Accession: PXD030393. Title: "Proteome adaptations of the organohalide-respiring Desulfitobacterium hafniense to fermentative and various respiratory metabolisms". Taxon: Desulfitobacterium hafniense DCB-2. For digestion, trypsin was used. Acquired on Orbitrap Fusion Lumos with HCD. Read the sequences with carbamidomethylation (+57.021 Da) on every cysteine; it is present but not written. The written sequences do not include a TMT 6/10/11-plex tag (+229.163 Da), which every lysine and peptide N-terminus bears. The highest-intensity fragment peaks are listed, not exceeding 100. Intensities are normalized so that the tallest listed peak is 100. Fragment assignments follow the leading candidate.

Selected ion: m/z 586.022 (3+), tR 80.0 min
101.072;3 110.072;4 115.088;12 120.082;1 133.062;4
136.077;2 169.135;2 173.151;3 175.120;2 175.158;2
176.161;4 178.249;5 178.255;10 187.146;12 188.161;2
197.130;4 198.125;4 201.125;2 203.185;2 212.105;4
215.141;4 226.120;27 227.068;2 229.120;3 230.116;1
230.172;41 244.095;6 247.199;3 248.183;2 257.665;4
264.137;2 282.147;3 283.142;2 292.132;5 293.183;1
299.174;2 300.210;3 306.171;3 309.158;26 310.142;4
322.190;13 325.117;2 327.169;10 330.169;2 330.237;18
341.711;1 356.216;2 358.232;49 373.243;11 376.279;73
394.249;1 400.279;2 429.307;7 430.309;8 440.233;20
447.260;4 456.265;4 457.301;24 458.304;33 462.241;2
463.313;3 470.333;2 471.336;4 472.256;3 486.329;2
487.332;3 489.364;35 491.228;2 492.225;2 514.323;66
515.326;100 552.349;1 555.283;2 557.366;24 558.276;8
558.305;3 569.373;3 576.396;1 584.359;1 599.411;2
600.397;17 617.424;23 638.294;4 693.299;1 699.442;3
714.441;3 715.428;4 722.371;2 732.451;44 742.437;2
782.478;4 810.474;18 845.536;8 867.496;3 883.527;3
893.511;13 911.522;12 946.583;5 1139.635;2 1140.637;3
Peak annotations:
101.072	Q immonium
187.146	internal TI-28
197.130	internal TI-18
198.125	internal PQ-28
201.125	internal ID-28
212.105	internal QT-18
215.141	internal TI
226.120	internal PQ
229.120	internal ID
230.116	internal QT
230.172	whole tag
244.095	internal DQ
309.158	internal PQT-18
327.169	internal PQT
330.169	internal TID
330.237	a1
358.232	b1
376.279	y1
429.307	a2
457.301	b2
486.329	a3
489.364	y2
514.323	b3
555.283	internal PQTID
599.411	y3-18
600.397	y3-17
617.424	y3
714.441	y4-18
715.428	y4-17
732.451	y4
782.478	a6
810.474	b6
845.536	y5
883.527	a7
893.511	b7-18
911.522	b7
946.583	y6
1139.635	b9
1140.637	b9 M+1
Candidate sequences:
1) QVGAPQTIDQIK (99%)
Elemental formula: C72[13C]8H136N18[15N]2O23
Bond coverage: 9 of 11
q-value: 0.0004
Source protein: 2-succinyl-5-enolpyruvyl-6-hydroxy-3-cyclohexene-1-carboxylate synthase (menD, B8FTY8)
Taxon: Desulfitobacterium hafniense
Precursor neutral mass: 1755.044 Da
Order not shown by the fragments: A4-Q6